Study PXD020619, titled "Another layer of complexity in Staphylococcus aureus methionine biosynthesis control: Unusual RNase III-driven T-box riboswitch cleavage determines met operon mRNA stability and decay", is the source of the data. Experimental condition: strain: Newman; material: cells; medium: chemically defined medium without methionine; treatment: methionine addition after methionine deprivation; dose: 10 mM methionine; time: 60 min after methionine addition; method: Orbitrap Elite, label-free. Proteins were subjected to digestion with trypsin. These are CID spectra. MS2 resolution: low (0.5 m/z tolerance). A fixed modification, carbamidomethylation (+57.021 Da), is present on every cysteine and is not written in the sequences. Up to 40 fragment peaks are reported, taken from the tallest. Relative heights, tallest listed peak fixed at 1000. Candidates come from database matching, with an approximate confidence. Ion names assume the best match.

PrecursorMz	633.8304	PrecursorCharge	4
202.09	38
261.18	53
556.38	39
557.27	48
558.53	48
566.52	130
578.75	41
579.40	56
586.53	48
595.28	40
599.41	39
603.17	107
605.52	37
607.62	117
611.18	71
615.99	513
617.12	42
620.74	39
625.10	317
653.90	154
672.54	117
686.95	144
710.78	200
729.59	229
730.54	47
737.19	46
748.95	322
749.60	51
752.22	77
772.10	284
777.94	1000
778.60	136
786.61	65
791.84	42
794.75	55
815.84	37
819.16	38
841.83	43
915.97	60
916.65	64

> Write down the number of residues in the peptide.
Length: 23 residues.

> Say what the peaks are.
| m/z | ion |
|---|---|
| 566.52 | y10++ |
| 615.99 | y11++ +V |
| 672.54 | y12++ +I |
| 729.59 | y13++ +N |
| 915.97 | y16++ +PYI |
| 653.90 | y17+++ +K |
| 686.95 | y18+++ +V |
| 710.78 | y19+++ +A |
| 748.95 | y20+++ +D |
| 202.09 | b2 +SN |
| 595.28 | b11++ |
| 607.62 | y11-NH3++ |
| 772.10 | y21-H2O+++ or y21-NH3+++ |

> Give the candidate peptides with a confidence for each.
SNSDAVKPYINIVAVNDKDLDNK
Reliability: 99%

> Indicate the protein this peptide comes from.
Lipoprotein (NWMN_0428, A0A0H3K722), residues 213 to 235.

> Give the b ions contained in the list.
b2 and b11.

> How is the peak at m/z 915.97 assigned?
At m/z 915.97 the ion is y16++, which denotes the last 16 residues (PYINIVAVNDKDLDNK), charge 2+.

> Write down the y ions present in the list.
y10, y11, y12, y13, y16, y17, y18, y19 and y20.